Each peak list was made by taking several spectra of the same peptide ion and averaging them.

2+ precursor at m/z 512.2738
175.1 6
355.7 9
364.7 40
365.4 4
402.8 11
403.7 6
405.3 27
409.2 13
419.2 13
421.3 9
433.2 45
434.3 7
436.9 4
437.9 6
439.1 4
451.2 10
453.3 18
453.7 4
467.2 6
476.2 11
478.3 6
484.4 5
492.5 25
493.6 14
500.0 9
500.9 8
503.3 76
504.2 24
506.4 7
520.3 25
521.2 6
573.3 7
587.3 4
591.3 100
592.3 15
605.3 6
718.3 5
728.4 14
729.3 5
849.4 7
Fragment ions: y1 175.1 | y6-H2O++ 355.7 | y6++ 364.7 | y3 419.2 | y7++ 421.3 | b4 433.2 | b4 M+1 434.3 | a5 476.2 | p-H2O++ 503.3 | y4 520.3 | y4 M+1 521.2 | y5-H2O 573.3 | b6-H2O 587.3 | y5 591.3 | y5 M+1 592.3 | b6 605.3 | b7-H2O 718.3 | y6 728.4 | y6 M+1 729.3 | b8 849.4
Putative peptide: Q(pyro)ALHATMLR
P(correct): 99%
PTMs: cyclisation to pyroglutamate on Q1; Chemical formula: C44H74N14O12S

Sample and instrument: The origin of the sample is Escherichia coli. For these spectra the fragmentation method was CID. Fragment m/z values are accurate only to about 0.5.